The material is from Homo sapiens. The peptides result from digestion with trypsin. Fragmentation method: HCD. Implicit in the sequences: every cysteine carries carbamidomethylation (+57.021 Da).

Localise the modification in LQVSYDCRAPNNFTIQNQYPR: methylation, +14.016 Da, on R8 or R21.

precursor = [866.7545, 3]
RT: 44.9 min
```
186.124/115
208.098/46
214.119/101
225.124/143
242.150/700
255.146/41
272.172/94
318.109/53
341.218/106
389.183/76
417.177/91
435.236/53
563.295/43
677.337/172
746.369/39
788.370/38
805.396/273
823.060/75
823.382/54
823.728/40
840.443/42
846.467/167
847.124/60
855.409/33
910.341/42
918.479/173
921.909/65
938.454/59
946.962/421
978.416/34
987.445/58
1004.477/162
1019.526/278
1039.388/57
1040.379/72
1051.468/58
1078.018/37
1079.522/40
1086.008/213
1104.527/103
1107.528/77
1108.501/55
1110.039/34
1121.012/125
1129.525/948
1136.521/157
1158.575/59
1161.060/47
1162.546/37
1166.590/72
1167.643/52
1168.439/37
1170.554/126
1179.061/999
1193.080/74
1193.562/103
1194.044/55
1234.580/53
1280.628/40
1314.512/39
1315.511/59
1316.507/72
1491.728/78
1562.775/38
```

With the modification at R8, the peptide reads LQVSYDCR[+14.0157]APNNFTIQNQYPR. y6+ at 805.396, y7+ at 918.479 and y8+ at 1019.526 can be matched with the modification on R8, but not with it on R21.

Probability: 0.99
Interpreted peaks: y19++ at 1179.061, y18++ at 1129.525, b2+ at 242.150, y15++ at 946.962, y8+ at 1019.526, y6+ at 805.396, y17++ at 1086.008, y7+ at 918.479, y5+ at 677.337, y16++ at 1004.477, b2-NH3+ at 225.124, y19-NH3++ at 1170.554, y18-NH3++ at 1121.012, b3+ at 341.218, y2+ at 272.172, y12+ at 1491.728, b9+ at 1107.528, internal QYP at 389.183, y9+ at 1166.590, y15-NH3++ at 938.454, y3+ at 435.236, y20-NH3++ at 1234.580, y4+ at 563.295, y2-NH3+ at 255.146, y10+ at 1280.628, y12++ at 746.369, y13+ at 1562.775, y6-NH3+ at 788.370